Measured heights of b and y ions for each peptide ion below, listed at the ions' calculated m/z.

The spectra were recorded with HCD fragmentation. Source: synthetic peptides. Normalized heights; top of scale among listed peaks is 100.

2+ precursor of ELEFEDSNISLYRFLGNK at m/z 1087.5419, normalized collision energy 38
147.113 <15.15> y1
243.134 <83.30> b2
261.156 <18.19> y2
318.177 <33.79> y3
372.177 <42.92> b3
431.261 <18.44> y4
519.245 <5.50> b4
578.330 <12.16> y5
734.431 <19.76> y6
828.423 <2.84> y14^2
897.494 <32.57> y7
1010.578 <23.13> y8
1097.610 <100.00> y9
1210.694 <26.27> y10
1324.737 <21.89> y11
1411.769 <45.04> y12
1526.796 <30.42> y13
1655.839 <18.52> y14
1802.907 <9.16> y15
1931.950 <2.77> y16

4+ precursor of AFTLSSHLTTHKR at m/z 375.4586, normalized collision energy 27
175.119 <24.27> y1
219.113 <9.38> b2
298.175 <2.66> y7^3
303.214 <4.68> y2
321.688 <4.03> y5^2
356.197 <3.20> y9^3
378.230 <3.30> y6^2
393.891 <4.21> y10^3
427.574 <2.42> y11^3
440.273 <2.66> y3
446.759 <22.31> y7^2
490.275 <13.98> y8^2
533.791 <100.00> y9^2
541.320 <9.31> y4
590.333 <31.62> y10^2
640.857 <7.70> y11^2
642.368 <28.61> y5
755.452 <20.74> y6

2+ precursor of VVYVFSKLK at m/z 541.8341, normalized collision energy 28
147.113 <6.32> y1
199.144 <33.50> b2
260.197 <3.06> y2
361.234 <0.82> y6^2
362.207 <14.18> b3
388.292 <1.79> y3
442.766 <25.02> y7^2
461.276 <3.60> b4
475.324 <6.54> y4
492.300 <10.36> y8^2
622.392 <36.38> y5
721.461 <26.29> y6
884.524 <100.00> y7
936.555 <2.10> b8
983.592 <5.15> y8

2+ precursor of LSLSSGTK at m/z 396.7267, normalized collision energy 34
147.113 <17.20> y1
201.123 <29.76> b2
248.160 <16.76> y2
305.182 <26.64> y3
392.214 <37.43> y4
479.246 <63.43> y5
592.330 <57.08> y6
679.362 <100.00> y7

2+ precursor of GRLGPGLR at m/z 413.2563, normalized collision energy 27
175.119 <100.00> y1
214.130 <26.98> b2
221.642 <5.95> y4^2
269.658 <3.66> b6^2
288.203 <2.95> y2
306.695 <5.01> y6^2
326.200 <6.09> b7^2
327.214 <11.96> b3
345.224 <2.38> y3
384.235 <16.86> b4
384.746 <5.39> y7^2
442.277 <30.74> y4
481.288 <4.17> b5
499.299 <60.21> y5
538.310 <39.06> b6
612.383 <71.73> y6
651.394 <65.19> b7

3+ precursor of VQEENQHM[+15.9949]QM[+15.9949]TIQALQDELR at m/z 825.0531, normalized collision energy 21
175.119 <10.38> y1
228.134 <60.01> b2
288.203 <10.69> y2
357.177 <17.75> b3
486.759 <16.00> y8^2
532.273 <17.52> y4
543.301 <11.02> y9^2
644.258 <21.98> b10^2
660.331 <28.86> y5
667.343 <7.39> y11^2
694.782 <33.86> b11^2
728.321 <9.56> b6
731.372 <7.53> y12^2
751.324 <44.87> b12^2
773.415 <32.86> y6
815.353 <38.18> b13^2
844.452 <63.72> y7
850.872 <41.67> b14^2
907.414 <11.66> b15^2
937.448 <7.01> y15^2
972.511 <100.00> y8
994.470 <15.98> y16^2
1058.991 <24.37> y17^2
1085.595 <11.51> y9
1123.512 <87.50> y18^2
1186.643 <11.10> y10

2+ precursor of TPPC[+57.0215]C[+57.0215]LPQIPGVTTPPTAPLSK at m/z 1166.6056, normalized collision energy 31
147.113 <1.99> y1
199.108 <12.35> b2
234.145 <9.80> y2
296.160 <5.58> b3
347.229 <1.36> y3
444.282 <42.31> y4
456.191 <4.47> b4
515.319 <9.03> y5
616.222 <7.39> b5
616.366 <2.04> y6
713.419 <7.52> y7
729.306 <45.65> b6
810.472 <100.00> y8
826.359 <1.73> b7
911.520 <9.95> y9
954.417 <9.64> b8
1012.567 <10.24> y10
1067.501 <39.60> b9
1111.636 <1.31> y11
1116.082 <11.76> y21^2
1168.657 <3.30> y12
1265.710 <74.17> y13
1320.644 <3.22> b12
1378.794 <6.70> y14
1421.692 <3.14> b13
1522.739 <4.76> b14
1603.905 <32.71> y16
1716.990 <2.87> y17

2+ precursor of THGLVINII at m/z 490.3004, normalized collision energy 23
132.102 <19.74> y1
245.186 <9.00> y2
311.190 <4.77> b6^2
368.211 <18.93> b7^2
409.219 <3.08> b4
424.753 <11.24> b8^2
508.288 <16.25> b5
621.372 <11.98> b6
735.415 <100.00> b7
848.499 <30.44> b8

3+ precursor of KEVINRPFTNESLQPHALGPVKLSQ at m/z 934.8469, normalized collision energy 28
147.076 <50.20> y1
234.108 <65.19> y2
258.145 <4.16> b2
347.193 <17.65> y3
357.213 <10.68> b3
470.297 <5.69> b4
475.287 <37.92> y4
525.309 <17.46> y10^2
573.835 <74.07> y11^2
600.330 <5.15> b10^2
637.864 <6.86> y12^2
664.852 <16.26> b11^2
671.409 <18.41> y6
694.406 <3.72> y13^2
708.367 <29.27> b12^2
728.430 <47.68> y7
737.922 <8.76> y14^2
740.441 <14.73> b6
764.910 <34.20> b13^2
828.939 <100.00> b14^2
841.514 <30.91> y8
877.465 <16.47> b15^2
912.551 <33.30> y9
945.995 <48.05> b16^2
981.513 <58.69> b17^2
984.562 <4.80> b8
1038.055 <57.03> b18^2
1049.610 <15.60> y10
1066.566 <36.40> b19^2
1115.092 <6.92> b20^2
1146.663 <52.83> y11
1164.627 <61.87> b21^2
1167.122 <5.83> y21^2
1223.664 <6.71> y22^2
1228.674 <28.56> b22^2
1285.216 <7.51> b23^2
1328.696 <6.85> b11
1656.870 <4.83> b14